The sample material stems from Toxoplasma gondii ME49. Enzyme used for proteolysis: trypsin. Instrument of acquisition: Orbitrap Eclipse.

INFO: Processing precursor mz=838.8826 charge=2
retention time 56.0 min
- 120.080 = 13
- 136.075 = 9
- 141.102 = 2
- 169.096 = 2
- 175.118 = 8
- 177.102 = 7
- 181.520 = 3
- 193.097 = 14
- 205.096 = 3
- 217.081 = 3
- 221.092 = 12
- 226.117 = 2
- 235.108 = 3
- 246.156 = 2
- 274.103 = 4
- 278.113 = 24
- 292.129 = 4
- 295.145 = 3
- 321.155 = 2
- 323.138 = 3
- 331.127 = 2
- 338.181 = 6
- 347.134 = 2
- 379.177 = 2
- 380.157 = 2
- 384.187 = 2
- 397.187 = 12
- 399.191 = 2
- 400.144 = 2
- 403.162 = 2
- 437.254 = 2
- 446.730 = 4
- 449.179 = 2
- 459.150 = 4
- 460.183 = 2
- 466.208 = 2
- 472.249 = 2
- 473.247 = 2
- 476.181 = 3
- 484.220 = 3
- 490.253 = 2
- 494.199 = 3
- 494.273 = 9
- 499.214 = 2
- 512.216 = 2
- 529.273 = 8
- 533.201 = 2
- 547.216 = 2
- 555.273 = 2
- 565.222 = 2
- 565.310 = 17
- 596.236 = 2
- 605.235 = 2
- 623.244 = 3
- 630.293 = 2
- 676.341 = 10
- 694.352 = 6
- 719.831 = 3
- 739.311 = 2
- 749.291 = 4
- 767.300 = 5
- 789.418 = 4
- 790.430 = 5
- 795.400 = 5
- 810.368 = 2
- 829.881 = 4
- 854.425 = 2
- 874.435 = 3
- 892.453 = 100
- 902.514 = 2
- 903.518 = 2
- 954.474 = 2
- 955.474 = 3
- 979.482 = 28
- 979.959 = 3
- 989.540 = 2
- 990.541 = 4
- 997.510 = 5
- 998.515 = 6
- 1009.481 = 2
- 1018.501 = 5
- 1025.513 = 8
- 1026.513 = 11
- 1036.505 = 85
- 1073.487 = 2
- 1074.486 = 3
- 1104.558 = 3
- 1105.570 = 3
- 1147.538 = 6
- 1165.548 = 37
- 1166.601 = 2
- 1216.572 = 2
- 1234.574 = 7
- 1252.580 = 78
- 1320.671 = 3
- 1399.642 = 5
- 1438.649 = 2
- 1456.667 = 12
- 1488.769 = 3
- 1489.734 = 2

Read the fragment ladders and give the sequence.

Precursor m/z = 838.8826, charge = 2+, neutral mass = 1675.751 Da.

y ions read from the C-terminal end; the starting point is water plus a proton (19.018):
y1 175.118: +156.100 = R
y2 338.181: +163.063 = Y
y3 437.254: +99.073 = V
y4 494.273: +57.019 = G
y5 565.310: +71.037 = A
y6 694.352: +129.042 = E
y7 795.400: +101.048 = T
y8 892.453: +97.053 = P
y9 979.482: +87.029 = S
y10 1036.505: +57.023 = G
y11 1165.548: +129.043 = E
y12 1252.580: +87.032 = S
y13 1399.642: +147.062 = F
y14 1456.667: +57.025 = G
Intact peptide (MH+) less the final y ion: 220.09 = a gap that may be G + Y (this step gives no order)

b series, read from the N-terminus, beginning at a proton (1.007):
b2 221.092: +220.085 = a gap that may be G + Y (this step gives no order)
b3 278.113: +57.021 = G
b5 512.216: +234.103 = a gap that may be A + Y, or F + S, or H + P (this step gives no order)

Together the steps give <220.085>GFSEGSPTEAGVYR, with each open stretch written as its mass.

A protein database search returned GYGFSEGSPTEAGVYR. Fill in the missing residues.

220.085 Da is GY, whose residues add up to 220.085.
Calculated mass 1675.748 Da; observed 1675.751 Da.

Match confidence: very strong, 99%
Peak identities:
y1 175.118
y2 338.181
y3 437.254
y4 494.273
y5 565.310
y6 694.352
y7 795.400
y8 892.453
y8(2+) 446.730
y9 979.482
y10 1036.505
y11 1165.548
y12 1252.580
y13 1399.642
y14 1456.667
y15(2+) 810.368
b2 221.092
b3 278.113
b5 512.216
y2-17 321.155
y6-18 676.341
y8-18 874.435
y10-18 1018.501
y11-18 1147.538
y12-18 1234.574
y14-18 1438.649
y14-18(2+) 719.831
b5-18 494.199
b6-18 623.244
b8-18 767.300
a2 193.097
a5 484.220
precursor-18(2+) 829.881
int. GF-28 177.102
int. GF 205.096
int. SE 217.081
int. FS 235.108
int. SEG 274.103
int. GFS 292.129
int. PTEAGV 555.273
immonium F 120.080
immonium Y 136.075